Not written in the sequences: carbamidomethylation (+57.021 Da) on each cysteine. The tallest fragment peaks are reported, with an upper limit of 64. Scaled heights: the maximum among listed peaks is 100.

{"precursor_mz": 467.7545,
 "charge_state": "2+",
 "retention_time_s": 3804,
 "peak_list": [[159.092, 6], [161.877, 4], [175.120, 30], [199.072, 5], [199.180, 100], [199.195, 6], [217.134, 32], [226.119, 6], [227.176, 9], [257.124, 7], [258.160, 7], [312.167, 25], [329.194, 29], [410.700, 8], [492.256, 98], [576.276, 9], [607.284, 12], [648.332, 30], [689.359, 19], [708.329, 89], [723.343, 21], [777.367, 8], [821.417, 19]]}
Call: LITDYPGR (high)
Chemical formula: C42H67N11O13; Precursor mass error: +2.6 ppm; Explained intensity: 71%; Backbone bonds with an ion: 6 of 7; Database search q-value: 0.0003; Taxon: Pseudomonas aeruginosa; Measured neutral mass: 933.494 Da; Residues whose order the peaks leave open: P6-G7
Fragment annotation: 199.180 (a2), 492.256 (y4), 708.329 (y6), 175.120 (y1), 329.194 (y3), 312.167 (y3-NH3), 821.417 (y7), 607.284 (y5), 227.176 (b2)

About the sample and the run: Sample organism: Pseudomonas aeruginosa PAO1. The sample: material: cells; medium: M9 minimal medium; time: 16 h (mid-log phase). Digestion was done with trypsin. Recorded on Q Exactive.